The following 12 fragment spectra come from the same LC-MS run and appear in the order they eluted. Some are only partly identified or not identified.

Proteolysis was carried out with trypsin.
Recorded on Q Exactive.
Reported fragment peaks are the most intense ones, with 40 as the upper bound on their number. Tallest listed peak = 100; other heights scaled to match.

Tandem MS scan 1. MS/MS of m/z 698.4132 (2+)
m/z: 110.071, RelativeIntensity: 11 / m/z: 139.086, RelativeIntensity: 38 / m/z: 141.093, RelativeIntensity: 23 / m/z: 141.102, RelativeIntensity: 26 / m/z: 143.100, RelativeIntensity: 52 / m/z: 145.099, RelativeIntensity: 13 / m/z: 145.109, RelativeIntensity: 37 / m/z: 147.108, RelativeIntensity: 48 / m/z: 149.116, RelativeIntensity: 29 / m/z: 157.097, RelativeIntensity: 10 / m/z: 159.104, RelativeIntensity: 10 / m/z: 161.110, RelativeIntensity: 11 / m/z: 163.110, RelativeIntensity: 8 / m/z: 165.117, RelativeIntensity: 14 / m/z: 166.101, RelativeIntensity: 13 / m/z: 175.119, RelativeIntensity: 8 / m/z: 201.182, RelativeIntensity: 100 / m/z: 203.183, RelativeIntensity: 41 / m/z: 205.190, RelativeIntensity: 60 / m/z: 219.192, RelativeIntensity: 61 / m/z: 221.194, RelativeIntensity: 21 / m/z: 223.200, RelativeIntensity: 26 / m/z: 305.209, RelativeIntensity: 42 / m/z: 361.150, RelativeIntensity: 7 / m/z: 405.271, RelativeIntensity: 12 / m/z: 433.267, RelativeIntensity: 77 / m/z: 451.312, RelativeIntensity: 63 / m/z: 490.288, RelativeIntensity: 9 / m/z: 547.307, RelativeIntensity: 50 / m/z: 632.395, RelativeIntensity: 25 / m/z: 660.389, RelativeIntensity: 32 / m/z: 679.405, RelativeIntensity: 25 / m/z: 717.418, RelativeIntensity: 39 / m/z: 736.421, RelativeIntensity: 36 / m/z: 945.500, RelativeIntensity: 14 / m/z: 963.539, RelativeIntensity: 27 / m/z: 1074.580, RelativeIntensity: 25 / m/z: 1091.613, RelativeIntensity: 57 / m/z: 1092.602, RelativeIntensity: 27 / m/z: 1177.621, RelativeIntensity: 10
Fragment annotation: 305.21 intact tag; 405.27 a1; 433.27 b1; 451.31 y1; 490.29 b2; 547.31 b3; 632.40 a4; 660.39 b4; 679.41 y3; 717.42 b5; 736.42 y4; 945.50 b7; 963.54 y7
Proposed sequence: (+304.21)-QGGLGPMK(+304.21)
Confidence in the match: 0.99
Also possible: none found
Calculated mass: 1394.8165 Da
Intensity explained: 36%
Species: Ctenopharyngodon idella

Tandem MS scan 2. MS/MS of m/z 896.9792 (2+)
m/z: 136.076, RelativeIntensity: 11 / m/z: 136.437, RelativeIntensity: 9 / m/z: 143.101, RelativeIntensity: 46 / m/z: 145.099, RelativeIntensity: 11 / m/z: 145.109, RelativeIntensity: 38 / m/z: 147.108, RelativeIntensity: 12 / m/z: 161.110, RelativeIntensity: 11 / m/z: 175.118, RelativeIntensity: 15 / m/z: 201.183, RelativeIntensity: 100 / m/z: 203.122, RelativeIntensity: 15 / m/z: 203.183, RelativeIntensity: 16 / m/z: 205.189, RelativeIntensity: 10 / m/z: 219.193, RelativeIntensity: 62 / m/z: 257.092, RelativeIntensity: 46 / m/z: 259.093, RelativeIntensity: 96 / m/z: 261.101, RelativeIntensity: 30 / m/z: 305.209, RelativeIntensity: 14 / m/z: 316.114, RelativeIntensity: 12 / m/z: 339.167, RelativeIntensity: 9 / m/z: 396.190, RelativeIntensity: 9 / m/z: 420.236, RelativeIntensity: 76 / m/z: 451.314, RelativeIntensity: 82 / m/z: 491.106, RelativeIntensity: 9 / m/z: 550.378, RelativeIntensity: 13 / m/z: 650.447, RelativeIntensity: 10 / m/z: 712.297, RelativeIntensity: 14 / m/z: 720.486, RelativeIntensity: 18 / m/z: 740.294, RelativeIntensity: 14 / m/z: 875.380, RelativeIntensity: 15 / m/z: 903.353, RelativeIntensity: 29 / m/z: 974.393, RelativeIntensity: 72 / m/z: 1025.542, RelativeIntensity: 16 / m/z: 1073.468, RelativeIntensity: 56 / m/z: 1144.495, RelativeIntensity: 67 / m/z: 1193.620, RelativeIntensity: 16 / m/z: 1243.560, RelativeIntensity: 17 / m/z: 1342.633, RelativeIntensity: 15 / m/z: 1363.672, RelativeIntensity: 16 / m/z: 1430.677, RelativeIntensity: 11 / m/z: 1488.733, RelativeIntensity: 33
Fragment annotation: 136.08 imm. Y; 305.21 intact tag; 420.24 b1; 451.31 y1; 550.38 y2; 712.30 a3; 720.49 y4; 740.29 b3; 903.35 b4; 974.39 b5; 1073.47 b6; 1144.50 b7; 1243.56 b8; 1342.63 b9
Proposed sequence: (+304.21)-DC(+57.02)C(+57.02)YAVAVVK(+304.21)
Confidence in the match: 0.99
Also possible: none found
Calculated mass: 1791.9473 Da
Intensity explained: 43%

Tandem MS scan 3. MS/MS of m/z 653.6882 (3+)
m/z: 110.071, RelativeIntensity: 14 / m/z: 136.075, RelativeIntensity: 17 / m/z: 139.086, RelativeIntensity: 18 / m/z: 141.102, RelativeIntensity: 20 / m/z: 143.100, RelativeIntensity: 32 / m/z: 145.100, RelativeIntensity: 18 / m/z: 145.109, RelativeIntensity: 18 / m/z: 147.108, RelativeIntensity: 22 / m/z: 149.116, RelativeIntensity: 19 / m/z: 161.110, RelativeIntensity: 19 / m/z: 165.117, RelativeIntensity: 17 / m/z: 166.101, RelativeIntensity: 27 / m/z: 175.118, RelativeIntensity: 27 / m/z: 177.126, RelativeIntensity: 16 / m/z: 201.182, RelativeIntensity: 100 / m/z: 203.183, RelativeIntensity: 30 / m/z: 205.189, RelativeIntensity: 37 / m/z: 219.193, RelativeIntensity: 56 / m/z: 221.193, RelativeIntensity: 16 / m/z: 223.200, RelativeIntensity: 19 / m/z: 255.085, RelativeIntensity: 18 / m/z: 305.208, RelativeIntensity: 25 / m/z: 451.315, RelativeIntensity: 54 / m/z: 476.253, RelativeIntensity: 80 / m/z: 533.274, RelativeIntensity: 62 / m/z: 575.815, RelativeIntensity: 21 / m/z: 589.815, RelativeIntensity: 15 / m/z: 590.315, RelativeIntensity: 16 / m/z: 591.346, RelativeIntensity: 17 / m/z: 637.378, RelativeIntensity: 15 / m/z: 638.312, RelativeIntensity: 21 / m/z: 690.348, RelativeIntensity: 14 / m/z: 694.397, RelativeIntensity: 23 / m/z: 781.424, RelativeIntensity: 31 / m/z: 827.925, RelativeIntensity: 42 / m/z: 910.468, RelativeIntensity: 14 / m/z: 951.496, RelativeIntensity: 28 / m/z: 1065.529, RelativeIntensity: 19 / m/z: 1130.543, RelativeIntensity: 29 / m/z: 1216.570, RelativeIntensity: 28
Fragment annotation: 305.21 intact tag; 451.32 y1; 476.25 b5²⁺; 533.27 b6²⁺; 589.82 b7²⁺; 590.32 b7²⁺ 13C; 591.35 b2-NH3; 637.38 y3; 690.35 b10²⁺; 694.40 y4; 781.42 y5; 951.50 b5; 1065.53 b6
Proposed sequence: (+304.21)-FRPMDNLSGGEK(+304.21)
Confidence in the match: 0.99
Also possible: none found
Calculated mass: 1958.0505 Da
Intensity explained: 36%

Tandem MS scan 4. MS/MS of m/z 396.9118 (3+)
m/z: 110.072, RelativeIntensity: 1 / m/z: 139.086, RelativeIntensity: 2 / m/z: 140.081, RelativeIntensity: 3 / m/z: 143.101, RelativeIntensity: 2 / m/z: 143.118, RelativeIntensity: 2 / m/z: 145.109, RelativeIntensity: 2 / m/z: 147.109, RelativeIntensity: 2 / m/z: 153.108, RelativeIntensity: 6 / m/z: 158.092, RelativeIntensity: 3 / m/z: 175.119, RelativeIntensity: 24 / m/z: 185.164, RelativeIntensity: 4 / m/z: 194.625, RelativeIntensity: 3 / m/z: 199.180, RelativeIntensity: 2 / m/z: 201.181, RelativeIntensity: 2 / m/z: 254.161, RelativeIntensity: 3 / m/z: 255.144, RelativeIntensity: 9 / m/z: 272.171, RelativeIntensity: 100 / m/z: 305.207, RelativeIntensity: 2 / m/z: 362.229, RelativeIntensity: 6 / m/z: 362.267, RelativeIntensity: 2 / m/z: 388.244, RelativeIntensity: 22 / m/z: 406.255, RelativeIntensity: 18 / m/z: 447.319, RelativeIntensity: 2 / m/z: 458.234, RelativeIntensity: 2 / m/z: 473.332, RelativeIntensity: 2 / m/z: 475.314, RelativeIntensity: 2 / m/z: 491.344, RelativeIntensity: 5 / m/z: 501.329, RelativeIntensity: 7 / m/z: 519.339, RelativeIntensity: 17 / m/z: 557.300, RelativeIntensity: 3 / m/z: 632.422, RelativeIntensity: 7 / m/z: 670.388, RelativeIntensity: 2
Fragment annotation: 158.09 y1-NH3; 175.12 y1; 254.16 y2-H2O; 255.14 y2-NH3; 272.17 y2; 406.26 b1; 458.23 y4; 491.34 a2; 501.33 b2-H2O; 519.34 b2; 557.30 y5; 632.42 b3; 670.39 y6
Proposed sequence: (+304.21)-TLLVADPR
Confidence in the match: 0.99
Also possible: none found
Calculated mass: 1187.7181 Da
Intensity explained: 74%

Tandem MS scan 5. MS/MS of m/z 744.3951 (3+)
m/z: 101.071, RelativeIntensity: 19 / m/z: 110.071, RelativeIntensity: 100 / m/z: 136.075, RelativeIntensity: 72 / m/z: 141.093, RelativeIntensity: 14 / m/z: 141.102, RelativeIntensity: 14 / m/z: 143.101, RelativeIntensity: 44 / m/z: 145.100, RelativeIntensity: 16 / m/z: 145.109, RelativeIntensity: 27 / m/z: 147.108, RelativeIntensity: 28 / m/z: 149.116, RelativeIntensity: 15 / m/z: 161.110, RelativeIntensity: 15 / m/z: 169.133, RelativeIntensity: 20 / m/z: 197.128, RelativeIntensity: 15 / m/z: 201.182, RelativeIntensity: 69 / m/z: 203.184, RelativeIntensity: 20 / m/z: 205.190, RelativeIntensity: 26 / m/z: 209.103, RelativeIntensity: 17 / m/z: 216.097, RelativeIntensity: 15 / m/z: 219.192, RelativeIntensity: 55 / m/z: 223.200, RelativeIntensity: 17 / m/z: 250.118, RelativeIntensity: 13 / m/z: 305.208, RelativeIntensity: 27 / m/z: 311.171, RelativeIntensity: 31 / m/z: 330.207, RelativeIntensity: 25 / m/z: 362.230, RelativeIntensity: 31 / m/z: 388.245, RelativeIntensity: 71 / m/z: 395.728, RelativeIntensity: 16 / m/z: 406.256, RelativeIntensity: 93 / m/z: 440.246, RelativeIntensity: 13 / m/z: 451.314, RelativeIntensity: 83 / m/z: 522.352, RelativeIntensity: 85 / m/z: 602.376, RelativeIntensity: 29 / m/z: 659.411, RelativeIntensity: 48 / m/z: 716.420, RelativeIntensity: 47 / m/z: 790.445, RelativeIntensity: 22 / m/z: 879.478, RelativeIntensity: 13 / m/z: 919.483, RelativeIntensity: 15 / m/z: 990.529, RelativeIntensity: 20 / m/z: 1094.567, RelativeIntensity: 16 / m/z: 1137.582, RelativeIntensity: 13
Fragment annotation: 101.07 imm. Q; 110.07 imm. H; 136.08 imm. Y; 169.13 internal PV-CO; 197.13 internal PV; 209.10 internal HA; 216.10 internal SQ; 305.21 intact tag; 311.17 internal PVN; 330.21 y3²⁺; 395.73 y4²⁺; 406.26 b1; 451.31 y1; 522.35 y2; 602.38 b3; 659.41 y3; 716.42 b4; 790.45 y4; 879.48 b5; 919.48 y5; 990.53 y6; 1094.57 b7; 1137.58 y7
Proposed sequence: (+304.21)-TPVNYSQFAEMHAK(+304.21)
Confidence in the match: 0.99
Also possible: none found
Calculated mass: 2230.1666 Da
Intensity explained: 63%
Species: Ctenopharyngodon idella

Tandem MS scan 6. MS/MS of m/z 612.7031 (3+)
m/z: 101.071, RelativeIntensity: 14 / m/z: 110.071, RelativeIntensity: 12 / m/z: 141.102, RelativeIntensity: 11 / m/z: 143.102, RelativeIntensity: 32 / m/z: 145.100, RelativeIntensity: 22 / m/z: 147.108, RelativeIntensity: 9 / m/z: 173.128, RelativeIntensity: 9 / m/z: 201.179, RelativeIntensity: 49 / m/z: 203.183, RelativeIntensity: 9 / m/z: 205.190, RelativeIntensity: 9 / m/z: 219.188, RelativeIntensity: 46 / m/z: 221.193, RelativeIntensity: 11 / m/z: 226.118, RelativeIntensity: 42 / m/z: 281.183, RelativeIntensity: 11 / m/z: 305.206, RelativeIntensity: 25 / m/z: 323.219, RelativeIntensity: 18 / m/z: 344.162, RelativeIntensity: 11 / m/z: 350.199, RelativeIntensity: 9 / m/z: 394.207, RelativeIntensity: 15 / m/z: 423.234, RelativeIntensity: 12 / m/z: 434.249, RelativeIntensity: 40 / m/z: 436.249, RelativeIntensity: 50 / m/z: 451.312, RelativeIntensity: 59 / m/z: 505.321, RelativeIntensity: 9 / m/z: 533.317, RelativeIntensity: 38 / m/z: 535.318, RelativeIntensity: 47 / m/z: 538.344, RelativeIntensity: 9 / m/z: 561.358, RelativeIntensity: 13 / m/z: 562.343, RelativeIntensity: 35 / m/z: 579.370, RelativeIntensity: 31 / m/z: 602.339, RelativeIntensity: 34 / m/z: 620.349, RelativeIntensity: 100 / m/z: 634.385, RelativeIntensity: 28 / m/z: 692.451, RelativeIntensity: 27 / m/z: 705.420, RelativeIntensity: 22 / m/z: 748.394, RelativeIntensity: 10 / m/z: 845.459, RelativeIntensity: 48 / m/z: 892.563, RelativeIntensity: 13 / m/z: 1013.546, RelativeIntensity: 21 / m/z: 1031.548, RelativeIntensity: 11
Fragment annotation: 101.07 imm. Q; 434.25 b1; 451.31 y1; 505.32 a2; 533.32 b2; 561.36 y2-H2O; 562.34 y2-NH3; 579.37 y2; 602.34 b3-H2O; 620.35 b3; 692.45 y3; 845.46 b5; 892.56 y5; 1013.55 b7-H2O; 1031.55 b7
Proposed sequence: (+304.21)-EVSPQVSLLQK(+304.21)
Confidence in the match: 0.99
Also possible: none found
Calculated mass: 1835.0978 Da
Intensity explained: 48%

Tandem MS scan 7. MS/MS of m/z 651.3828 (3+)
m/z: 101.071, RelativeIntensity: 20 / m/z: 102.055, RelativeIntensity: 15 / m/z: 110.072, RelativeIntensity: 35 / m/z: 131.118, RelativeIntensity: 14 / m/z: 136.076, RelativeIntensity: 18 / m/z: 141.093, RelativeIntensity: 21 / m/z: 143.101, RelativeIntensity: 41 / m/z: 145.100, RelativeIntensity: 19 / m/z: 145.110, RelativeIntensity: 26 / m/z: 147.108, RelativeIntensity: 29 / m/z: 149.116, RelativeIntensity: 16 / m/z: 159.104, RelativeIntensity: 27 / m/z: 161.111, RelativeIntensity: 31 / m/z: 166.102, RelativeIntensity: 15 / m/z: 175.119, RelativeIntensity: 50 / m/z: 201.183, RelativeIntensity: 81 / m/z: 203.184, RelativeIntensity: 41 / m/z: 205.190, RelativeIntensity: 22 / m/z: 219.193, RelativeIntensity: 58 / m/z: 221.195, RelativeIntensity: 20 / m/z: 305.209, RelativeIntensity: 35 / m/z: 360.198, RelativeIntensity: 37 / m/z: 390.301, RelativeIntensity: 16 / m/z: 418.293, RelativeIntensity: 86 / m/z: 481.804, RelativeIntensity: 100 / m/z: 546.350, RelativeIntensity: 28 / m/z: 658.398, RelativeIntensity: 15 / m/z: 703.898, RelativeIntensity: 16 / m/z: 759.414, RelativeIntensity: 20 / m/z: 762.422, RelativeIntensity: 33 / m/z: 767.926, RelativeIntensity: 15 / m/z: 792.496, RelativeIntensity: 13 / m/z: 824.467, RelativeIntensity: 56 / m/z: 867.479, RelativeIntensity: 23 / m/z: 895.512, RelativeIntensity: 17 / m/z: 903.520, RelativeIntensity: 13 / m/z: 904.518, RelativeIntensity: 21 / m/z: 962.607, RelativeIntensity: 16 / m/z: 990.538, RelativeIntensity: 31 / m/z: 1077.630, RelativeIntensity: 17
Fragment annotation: 101.07 imm. Q; 102.06 imm. E; 175.12 y1; 305.21 intact tag; 360.20 y3; 390.30 a1; 418.29 b1; 481.80 y6²⁺; 546.35 b2; 703.90 y10²⁺; 759.41 y11-NH3²⁺; 762.42 b4; 767.93 y11²⁺; 792.50 y4; 962.61 y6; 990.54 b6; 1077.63 y7
Proposed sequence: (+304.21)-LQSEIDAVK(+304.21)GQR
Confidence in the match: 0.99
Also possible: none found
Calculated mass: 1951.1312 Da
Intensity explained: 45%
Species: Ctenopharyngodon idella

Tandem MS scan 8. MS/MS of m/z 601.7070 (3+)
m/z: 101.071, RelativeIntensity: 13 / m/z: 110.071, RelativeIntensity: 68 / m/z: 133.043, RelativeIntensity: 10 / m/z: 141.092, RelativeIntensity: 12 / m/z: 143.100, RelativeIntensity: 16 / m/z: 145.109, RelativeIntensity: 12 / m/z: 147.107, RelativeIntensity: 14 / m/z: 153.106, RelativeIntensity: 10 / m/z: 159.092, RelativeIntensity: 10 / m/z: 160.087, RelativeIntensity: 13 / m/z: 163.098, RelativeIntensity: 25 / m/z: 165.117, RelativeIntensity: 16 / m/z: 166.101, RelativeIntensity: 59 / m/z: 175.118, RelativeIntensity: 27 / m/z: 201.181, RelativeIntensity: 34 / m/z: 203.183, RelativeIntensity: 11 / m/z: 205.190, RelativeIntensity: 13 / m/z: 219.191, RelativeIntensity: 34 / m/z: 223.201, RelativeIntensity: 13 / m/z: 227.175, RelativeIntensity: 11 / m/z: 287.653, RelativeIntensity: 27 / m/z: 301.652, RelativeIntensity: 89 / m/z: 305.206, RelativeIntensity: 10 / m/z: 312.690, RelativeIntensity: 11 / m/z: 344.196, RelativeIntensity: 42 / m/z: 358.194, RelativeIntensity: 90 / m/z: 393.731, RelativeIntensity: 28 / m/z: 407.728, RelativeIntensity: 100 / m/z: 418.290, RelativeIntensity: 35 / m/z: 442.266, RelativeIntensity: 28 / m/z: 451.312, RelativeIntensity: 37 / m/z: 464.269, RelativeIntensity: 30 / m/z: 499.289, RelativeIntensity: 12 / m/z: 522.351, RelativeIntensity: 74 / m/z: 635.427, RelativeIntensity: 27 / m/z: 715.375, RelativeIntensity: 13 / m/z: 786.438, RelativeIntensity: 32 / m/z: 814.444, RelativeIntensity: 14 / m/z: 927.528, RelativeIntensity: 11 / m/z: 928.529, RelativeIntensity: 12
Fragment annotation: 101.07 imm. Q; 110.07 imm. H; 133.04 imm. C(cam); 227.18 internal LL; 301.65 b2²⁺; 305.21 intact tag; 358.19 b3²⁺; 407.73 b4²⁺; 442.27 b1; 451.31 y1; 464.27 b5²⁺; 522.35 y2; 635.43 y3; 715.38 b3; 814.44 b4; 927.53 b5; 928.53 b5 13C
Proposed sequence: (+304.21)-HC(+57.02)IVLLQIAK(+304.21)
Confidence in the match: 0.99
Also possible: none found
Calculated mass: 1802.1062 Da
Intensity explained: 56%

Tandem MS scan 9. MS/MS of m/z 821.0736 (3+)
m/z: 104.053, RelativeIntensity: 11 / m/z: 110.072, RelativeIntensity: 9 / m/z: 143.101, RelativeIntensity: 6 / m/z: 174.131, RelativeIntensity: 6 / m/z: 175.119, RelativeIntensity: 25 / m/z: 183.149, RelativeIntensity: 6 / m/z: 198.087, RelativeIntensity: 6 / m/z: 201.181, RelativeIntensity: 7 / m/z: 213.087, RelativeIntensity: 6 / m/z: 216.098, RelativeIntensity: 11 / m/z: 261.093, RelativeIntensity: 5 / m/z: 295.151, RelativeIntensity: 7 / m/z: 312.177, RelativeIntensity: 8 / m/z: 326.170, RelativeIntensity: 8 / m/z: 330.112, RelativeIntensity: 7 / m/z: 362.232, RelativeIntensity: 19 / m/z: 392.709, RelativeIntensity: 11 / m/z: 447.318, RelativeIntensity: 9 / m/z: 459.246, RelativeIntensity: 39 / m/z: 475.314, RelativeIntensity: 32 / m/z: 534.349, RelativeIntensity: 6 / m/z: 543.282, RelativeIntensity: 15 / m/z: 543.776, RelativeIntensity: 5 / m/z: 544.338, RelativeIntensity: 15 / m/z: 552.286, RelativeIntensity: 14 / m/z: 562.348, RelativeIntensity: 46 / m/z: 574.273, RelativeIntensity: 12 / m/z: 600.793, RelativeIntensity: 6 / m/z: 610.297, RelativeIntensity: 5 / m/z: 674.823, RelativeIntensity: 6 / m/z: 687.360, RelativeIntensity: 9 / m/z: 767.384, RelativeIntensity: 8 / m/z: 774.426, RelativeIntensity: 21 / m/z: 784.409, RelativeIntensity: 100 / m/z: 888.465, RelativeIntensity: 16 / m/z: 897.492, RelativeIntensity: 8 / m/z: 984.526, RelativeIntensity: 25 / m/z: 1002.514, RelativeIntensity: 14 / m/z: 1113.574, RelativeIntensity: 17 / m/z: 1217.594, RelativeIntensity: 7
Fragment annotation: 104.05 imm. M; 110.07 imm. H; 175.12 y1; 198.09 internal NT-H2O; 213.09 internal PD; 216.10 internal NT; 295.15 y2-NH3; 312.18 y2; 326.17 internal PLD; 362.23 b1; 392.71 y6²⁺; 447.32 a2; 459.25 y3; 475.31 b2; 534.35 a3; 544.34 b3-H2O; 562.35 b3; 574.27 y4; 610.30 internal PLDFH; 687.36 y5; 767.38 y6-NH3; 774.43 b5; 784.41 y6; 888.47 b7; 897.49 y7; 984.53 y8; 1002.51 b8; 1113.57 y9; 1217.59 b10
Proposed sequence: (+304.21)-GLSPDGGNTNMESIPLDFHR
Confidence in the match: 0.99
Also possible: none found
Calculated mass: 2460.2010 Da
Intensity explained: 86%
Species: Ctenopharyngodon idella

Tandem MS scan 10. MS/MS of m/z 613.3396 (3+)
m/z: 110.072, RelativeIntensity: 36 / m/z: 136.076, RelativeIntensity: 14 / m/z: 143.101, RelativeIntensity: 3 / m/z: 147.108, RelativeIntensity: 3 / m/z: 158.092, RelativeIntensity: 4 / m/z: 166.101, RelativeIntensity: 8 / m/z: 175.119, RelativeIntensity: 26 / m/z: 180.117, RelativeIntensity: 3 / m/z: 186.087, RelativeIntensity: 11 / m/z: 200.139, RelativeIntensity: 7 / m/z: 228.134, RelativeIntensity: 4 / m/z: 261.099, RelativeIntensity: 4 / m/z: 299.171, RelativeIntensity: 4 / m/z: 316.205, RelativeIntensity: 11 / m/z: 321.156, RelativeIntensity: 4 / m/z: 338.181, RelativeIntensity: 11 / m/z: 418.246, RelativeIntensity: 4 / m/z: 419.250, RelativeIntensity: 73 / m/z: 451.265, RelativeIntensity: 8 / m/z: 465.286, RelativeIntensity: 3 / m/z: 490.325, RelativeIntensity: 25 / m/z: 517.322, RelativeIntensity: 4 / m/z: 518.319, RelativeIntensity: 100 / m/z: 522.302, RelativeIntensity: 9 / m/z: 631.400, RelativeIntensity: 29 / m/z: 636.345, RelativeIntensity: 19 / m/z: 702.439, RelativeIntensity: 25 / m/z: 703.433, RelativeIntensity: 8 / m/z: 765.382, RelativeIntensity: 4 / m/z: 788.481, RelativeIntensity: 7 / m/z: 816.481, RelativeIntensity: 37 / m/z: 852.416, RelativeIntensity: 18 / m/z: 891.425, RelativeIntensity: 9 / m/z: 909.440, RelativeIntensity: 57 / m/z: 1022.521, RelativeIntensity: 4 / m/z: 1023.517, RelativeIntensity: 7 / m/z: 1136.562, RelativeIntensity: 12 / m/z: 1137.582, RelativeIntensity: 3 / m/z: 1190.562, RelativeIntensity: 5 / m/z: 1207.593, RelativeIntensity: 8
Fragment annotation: 158.09 y1-NH3; 175.12 y1; 228.13 internal GVA; 299.17 internal AGVA; 631.40 b4; 702.44 b5; 852.42 y8; 891.43 y9-H2O; 909.44 y9; 1136.56 y12; 1190.56 y13-NH3; 1207.59 y13
Proposed sequence: (+304.21)-AVGVAGVAGEAGPPPER
Confidence in the match: 0.90
Also possible: none found
Calculated mass: 1837.0001 Da
Intensity explained: 32%

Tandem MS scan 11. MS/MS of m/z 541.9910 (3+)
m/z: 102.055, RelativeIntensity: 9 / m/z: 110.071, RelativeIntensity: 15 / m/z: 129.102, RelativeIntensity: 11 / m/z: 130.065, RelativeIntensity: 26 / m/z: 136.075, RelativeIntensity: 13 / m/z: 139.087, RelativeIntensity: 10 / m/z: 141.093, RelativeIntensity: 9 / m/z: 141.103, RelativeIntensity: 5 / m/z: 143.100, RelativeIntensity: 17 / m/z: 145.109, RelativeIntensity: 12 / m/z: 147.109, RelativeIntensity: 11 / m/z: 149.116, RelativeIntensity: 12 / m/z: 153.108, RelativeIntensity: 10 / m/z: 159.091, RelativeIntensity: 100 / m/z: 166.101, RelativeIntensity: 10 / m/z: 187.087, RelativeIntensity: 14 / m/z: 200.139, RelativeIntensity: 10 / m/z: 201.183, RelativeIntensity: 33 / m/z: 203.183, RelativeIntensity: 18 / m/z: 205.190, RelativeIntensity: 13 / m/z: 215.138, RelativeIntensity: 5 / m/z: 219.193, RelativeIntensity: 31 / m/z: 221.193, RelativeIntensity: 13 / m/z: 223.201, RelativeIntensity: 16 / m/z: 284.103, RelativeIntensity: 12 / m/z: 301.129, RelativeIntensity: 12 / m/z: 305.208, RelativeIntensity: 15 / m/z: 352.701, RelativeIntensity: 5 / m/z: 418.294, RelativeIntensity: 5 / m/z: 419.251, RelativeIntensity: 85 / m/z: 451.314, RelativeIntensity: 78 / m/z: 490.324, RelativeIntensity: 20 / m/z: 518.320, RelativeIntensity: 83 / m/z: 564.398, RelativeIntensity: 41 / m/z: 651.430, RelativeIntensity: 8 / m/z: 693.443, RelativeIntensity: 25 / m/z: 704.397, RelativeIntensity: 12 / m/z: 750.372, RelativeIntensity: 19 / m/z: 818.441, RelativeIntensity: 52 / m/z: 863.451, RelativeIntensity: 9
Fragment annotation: 102.06 imm. E; 159.09 imm. W; 301.13 internal WN; 305.21 intact tag; 419.25 b1; 451.31 y1; 490.32 a2; 518.32 b2; 564.40 y2; 693.44 y3; 704.40 b3; 818.44 b4
Proposed sequence: (+304.21)-NVWNIELK(+304.21)
Confidence in the match: 0.99
Also possible: none found
Calculated mass: 1622.9606 Da
Intensity explained: 59%
Species: Ctenopharyngodon idella

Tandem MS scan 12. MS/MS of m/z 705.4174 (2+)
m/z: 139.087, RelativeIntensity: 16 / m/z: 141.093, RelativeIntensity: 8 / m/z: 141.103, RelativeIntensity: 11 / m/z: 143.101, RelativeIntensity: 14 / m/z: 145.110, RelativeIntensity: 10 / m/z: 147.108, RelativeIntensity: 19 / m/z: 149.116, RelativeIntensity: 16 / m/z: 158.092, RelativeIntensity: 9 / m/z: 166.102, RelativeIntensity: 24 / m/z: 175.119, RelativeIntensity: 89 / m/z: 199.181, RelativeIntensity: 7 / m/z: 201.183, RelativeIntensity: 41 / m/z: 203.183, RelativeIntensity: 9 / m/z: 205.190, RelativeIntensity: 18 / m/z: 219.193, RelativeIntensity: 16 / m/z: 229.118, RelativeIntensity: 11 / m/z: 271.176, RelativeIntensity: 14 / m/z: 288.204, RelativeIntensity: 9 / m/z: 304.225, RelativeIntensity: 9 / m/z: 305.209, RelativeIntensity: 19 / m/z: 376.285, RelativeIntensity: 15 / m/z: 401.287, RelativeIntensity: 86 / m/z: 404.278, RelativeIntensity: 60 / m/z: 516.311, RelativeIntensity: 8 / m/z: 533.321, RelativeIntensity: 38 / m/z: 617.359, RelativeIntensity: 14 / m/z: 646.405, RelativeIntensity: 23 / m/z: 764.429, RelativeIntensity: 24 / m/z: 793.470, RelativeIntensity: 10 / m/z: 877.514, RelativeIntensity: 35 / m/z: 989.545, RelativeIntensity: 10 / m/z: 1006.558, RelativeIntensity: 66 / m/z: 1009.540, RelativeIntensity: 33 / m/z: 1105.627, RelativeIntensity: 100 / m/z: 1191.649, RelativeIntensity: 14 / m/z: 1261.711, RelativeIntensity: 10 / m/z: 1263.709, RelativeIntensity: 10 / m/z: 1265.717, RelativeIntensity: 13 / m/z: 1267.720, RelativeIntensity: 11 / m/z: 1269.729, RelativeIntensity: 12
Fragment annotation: 158.09 y1-NH3; 175.12 y1; 271.18 y2-NH3; 288.20 y2; 376.29 a1; 401.29 y3; 404.28 b1; 533.32 b2; 877.51 y7; 1006.56 y8; 1009.54 b6
Proposed sequence: (+304.21)-VEALYELLR
Confidence in the match: 0.55
Also possible: (+304.21)-VELAYELLR [0.40]